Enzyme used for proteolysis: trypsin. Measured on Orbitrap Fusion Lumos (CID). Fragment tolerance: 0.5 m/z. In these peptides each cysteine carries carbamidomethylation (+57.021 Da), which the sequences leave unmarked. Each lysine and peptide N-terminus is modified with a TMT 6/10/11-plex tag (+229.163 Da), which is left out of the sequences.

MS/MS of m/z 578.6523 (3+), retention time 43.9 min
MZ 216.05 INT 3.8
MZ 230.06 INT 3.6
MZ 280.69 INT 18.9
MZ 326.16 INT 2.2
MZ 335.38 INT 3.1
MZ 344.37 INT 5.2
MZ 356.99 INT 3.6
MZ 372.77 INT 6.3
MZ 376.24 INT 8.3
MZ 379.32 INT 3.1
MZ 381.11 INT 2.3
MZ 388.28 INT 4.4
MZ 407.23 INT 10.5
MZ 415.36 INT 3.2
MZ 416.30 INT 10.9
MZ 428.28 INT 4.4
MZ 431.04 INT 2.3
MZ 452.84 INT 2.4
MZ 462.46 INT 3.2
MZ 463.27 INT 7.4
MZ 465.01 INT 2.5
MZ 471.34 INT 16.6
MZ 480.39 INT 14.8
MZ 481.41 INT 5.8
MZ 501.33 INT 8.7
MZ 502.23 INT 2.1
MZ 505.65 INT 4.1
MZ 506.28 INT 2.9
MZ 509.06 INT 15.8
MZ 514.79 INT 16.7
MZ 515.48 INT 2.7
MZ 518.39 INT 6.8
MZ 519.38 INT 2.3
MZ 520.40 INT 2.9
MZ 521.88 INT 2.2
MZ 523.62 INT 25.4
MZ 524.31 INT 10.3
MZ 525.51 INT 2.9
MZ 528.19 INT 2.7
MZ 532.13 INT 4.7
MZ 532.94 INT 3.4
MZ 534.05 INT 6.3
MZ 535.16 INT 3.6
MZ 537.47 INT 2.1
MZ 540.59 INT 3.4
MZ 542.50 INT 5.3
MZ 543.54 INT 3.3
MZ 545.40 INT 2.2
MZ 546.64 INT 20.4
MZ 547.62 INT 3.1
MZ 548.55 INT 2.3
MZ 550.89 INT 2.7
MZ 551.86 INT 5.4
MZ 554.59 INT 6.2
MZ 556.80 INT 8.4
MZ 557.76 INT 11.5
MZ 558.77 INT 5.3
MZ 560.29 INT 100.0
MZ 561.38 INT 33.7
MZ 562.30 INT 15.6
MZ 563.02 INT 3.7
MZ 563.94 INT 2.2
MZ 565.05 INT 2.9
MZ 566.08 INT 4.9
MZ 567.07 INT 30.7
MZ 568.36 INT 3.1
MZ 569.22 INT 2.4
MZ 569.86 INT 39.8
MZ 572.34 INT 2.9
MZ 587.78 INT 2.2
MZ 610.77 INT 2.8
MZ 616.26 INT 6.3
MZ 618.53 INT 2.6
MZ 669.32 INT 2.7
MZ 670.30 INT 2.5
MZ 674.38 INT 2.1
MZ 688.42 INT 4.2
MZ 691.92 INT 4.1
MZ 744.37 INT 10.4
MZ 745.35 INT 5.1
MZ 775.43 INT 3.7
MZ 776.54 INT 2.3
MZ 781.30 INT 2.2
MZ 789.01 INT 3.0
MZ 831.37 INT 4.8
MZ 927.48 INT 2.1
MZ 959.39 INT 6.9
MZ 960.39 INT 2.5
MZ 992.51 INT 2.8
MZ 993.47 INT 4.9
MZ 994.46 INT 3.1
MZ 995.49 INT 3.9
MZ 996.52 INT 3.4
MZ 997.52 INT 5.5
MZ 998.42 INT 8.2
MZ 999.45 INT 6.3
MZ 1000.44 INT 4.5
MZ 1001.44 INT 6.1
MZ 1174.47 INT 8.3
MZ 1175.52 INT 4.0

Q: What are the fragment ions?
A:
376.24: y1 +K
463.27: y2 +S
560.29: y3 +P
280.69: y3 2+
688.42: y4 +Q
775.43: y5 +S
501.33: b3 +SAL
616.26: b4 +D
744.37: b5 +Q
831.37: b6 +S
416.30: b6 2+
959.39: b7 +Q
480.39: b7 2+
523.62: b8 2+ +S
1174.47: b9 +Q
407.23: b6-H2O 2+
471.34: b7-H2O 2+
514.79: b8-H2O 2+
502.23: b3 isotope
561.38: y3 isotope
745.35: b5 isotope
776.54: y5 isotope
960.39: b7 isotope
1175.52: b9 isotope

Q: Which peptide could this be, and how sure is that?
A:
#1 SALDQSQSQPSK	99%

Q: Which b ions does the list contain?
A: b3, b4, b5, b6, b7, b8 and b9.

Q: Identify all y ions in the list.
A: y1, y2, y3, y4 and y5.

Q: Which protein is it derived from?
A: Serine/arginine repetitive matrix protein 2 (Srrm2, Q8BTI8), residues 1241 to 1252.